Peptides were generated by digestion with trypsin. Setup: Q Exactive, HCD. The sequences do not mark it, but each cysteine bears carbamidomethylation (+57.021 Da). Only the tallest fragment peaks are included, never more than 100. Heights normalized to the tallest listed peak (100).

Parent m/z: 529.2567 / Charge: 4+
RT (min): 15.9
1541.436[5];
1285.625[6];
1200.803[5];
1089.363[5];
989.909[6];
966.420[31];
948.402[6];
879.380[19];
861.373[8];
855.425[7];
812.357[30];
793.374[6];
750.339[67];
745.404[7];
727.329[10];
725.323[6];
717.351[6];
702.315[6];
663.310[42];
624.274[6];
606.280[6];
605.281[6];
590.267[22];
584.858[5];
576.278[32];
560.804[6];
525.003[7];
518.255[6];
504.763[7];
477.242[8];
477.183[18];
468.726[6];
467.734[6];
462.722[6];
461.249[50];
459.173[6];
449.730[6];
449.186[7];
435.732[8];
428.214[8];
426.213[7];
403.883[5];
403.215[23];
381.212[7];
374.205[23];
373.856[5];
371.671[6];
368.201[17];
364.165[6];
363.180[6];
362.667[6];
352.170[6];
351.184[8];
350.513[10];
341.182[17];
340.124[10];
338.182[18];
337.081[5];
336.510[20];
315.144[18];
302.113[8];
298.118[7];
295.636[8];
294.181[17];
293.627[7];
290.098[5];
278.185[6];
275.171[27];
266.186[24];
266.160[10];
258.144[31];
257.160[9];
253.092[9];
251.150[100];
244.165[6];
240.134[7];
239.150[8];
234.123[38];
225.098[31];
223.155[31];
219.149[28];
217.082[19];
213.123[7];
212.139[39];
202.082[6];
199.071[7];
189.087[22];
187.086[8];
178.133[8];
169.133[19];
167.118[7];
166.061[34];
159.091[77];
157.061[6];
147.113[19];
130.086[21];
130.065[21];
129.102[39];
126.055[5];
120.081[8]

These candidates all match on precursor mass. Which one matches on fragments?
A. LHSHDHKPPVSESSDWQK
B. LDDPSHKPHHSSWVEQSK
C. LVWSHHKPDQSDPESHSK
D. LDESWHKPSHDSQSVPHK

The answer is LHSHDHKPPVSESSDWQK, option A. The matched b and y ions number 17 for A, 3 for B, 1 for C and 1 for D.

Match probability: 0.99
Annotation:
129.10	y1-H2O
130.09	y1-NH3
147.11	y1
159.09	Imm-W
189.09	int SE-CO
199.07	int SE-H2O
217.08	int SE
223.16	a2
225.10	int HS
251.15	b2
253.09	int HD
257.16	y2-H2O
258.14	y2-NH3
266.16	int HK
275.17	y2
290.10	int SSD
294.18	int PPV
295.64	b5++
302.11	int DW
315.14	int WQ
338.18	b3
340.12	int SHD
350.51	b9+++
364.17	b6++
381.21	int PPVS
428.21	b7++
461.25	y3
467.73	b8-H2O++
477.18	int HSHD
525.00	prec-NH3++++
576.28	y4
590.27	b5
663.31	y5
717.35	b13-H2O++
727.33	b6
750.34	y6
855.43	b7
861.37	y7-H2O
879.38	y7
948.40	y8-H2O
966.42	y8